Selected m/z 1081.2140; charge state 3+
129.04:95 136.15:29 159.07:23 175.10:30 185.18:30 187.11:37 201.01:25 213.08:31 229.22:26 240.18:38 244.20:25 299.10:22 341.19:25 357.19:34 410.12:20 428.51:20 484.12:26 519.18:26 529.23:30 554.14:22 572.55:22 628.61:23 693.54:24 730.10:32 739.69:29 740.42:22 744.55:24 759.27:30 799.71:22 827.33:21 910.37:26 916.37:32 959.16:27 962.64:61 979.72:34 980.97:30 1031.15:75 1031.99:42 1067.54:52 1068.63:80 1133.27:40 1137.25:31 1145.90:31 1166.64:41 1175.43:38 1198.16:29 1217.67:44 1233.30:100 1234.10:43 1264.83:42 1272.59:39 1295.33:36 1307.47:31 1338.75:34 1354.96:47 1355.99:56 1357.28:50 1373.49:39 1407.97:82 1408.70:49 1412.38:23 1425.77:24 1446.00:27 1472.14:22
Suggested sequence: [Formyl]-VGDKTTFSLEPDAAFGVPSPDLIQYFSRR
Conf.: unlikely, 35%
Alternatives: none of these (likely, 65%)
Observed mass: 3240.620 Da
Peak assignments: 1233.30 [y22^2] | 1407.97 [y25^2] | 1068.63 [y19^2] | 962.64 [y17^2] | 1357.28 [y24^2] | 1133.27 [y20^2] | 1137.25 [b22^2] | 175.10 [y1] | 185.18 [b2] | 529.23 [b5] | 759.27 [b7-H2O] | 136.15 [imm(Y)] | 554.14 [b10^2] | 1472.14 [y26^2] | 410.12 [b4-H2O]

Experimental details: Protease for the digest: trypsin. The instrument was Orbitrap Fusion, and the fragmentation method was HCD. The fragment scans are low resolution (about ±0.5 m/z).